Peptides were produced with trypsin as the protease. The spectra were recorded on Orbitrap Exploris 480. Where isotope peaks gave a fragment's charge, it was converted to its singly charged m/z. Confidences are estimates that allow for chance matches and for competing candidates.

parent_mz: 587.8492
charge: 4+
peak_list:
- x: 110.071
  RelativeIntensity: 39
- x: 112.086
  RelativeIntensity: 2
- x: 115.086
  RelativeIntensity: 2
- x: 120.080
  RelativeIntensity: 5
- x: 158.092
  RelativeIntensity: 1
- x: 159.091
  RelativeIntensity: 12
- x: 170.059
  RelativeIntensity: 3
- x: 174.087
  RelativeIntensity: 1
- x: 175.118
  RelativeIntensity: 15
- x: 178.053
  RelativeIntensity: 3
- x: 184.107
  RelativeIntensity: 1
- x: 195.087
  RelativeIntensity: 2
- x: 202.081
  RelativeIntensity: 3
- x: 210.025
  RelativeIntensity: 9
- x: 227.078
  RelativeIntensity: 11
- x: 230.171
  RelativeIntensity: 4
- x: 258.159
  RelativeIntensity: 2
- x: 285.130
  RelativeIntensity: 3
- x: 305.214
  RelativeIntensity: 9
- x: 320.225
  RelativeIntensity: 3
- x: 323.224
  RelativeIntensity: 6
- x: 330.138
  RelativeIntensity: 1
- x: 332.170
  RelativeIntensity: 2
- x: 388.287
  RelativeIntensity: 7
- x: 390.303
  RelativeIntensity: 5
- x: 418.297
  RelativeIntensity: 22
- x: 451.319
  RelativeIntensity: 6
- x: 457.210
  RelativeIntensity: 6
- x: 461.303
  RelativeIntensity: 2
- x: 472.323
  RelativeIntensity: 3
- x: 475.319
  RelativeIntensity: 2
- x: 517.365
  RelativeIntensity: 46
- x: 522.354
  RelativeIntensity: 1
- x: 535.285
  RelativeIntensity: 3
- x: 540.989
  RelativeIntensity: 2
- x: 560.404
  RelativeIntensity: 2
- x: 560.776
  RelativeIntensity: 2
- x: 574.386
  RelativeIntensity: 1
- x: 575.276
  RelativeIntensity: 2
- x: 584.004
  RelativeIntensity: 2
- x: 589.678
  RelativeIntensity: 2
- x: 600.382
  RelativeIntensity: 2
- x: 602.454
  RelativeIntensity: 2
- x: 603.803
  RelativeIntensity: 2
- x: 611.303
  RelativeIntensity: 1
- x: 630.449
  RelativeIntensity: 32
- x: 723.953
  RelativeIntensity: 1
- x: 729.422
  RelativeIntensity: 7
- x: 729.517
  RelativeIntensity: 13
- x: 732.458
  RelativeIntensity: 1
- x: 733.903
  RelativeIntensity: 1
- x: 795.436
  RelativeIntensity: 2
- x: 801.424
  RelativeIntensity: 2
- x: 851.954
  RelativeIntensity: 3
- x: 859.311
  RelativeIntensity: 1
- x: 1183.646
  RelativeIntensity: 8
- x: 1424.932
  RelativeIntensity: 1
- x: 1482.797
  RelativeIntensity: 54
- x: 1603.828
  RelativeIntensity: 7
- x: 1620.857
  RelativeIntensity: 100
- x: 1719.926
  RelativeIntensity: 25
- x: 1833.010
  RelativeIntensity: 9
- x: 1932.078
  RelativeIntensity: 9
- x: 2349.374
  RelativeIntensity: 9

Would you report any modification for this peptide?
Yes, this peptide carries a TMTpro tag on the N-terminus.

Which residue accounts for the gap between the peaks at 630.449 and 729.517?
The distance between the peaks is 99.068, which fits the residue mass of valine (V), 99.068.

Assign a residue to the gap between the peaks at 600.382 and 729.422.
They sit 129.040 apart, and that matches glutamate (E) (residue mass 129.043).

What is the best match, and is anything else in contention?
(tmtpro)-IVLVHGSRPQVEEQLALR, very high

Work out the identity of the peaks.
110.07,imm. H
112.09,imm. R-NH3
158.09,y1-NH3
175.12,y1
195.09,internal HG
305.21,tag ion
390.30,a1
418.30,b1
472.32,y4
517.37,b2
600.38,y5
602.45,a3
630.45,b3
729.42,y6
729.52,b4
801.42,y14-H2O 2+
1482.80,y13